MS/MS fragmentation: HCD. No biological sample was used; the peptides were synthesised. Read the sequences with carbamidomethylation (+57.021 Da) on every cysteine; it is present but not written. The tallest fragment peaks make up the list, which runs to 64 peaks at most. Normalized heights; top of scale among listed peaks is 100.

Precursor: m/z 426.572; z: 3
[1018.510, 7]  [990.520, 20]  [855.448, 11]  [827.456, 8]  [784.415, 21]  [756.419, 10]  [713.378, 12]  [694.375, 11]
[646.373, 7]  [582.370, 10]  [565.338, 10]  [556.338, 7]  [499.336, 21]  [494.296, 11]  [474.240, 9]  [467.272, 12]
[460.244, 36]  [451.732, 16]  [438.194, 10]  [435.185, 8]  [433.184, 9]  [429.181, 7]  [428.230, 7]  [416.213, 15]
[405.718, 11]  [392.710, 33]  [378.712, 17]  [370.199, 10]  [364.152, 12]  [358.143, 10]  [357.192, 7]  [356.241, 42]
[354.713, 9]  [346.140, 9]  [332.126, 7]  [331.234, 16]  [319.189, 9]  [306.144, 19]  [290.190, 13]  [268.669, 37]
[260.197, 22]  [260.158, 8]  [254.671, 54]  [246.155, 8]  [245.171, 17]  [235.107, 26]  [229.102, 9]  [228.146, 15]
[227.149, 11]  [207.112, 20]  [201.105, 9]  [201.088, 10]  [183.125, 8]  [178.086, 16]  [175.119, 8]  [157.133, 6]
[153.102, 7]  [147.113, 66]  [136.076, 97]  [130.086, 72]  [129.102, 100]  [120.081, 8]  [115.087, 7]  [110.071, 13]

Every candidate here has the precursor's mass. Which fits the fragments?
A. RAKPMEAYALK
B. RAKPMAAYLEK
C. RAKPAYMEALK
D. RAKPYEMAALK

Result: A, RAKPMEAYALK. Matched b and y ions: 15 for A, 5 for B, 8 for C and 8 for D.

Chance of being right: 99%
Ions assigned: 129.102 y1-H2O+; 130.086 y1-NH3+; 136.076 immonium Y; 147.113 y1+; 227.149 b4++; 228.146 b2+; 260.197 y2+; 306.144 int(AYA); 331.234 y3+; 332.126 int(MEA); 346.140 int(EAY-H2O); 356.241 b3+; 357.192 b6++; 358.143 int(PME); 364.152 int(EAY); 392.710 b7++; 428.230 int(AKPM); 429.181 int(PMEA); 435.185 int(EAYA); 474.240 b8++; 494.296 y4+; 565.338 y5+; 694.375 y6+; 713.378 b6+; 756.419 a7+; 784.415 b7+; 990.520 a9+; 1018.510 b9+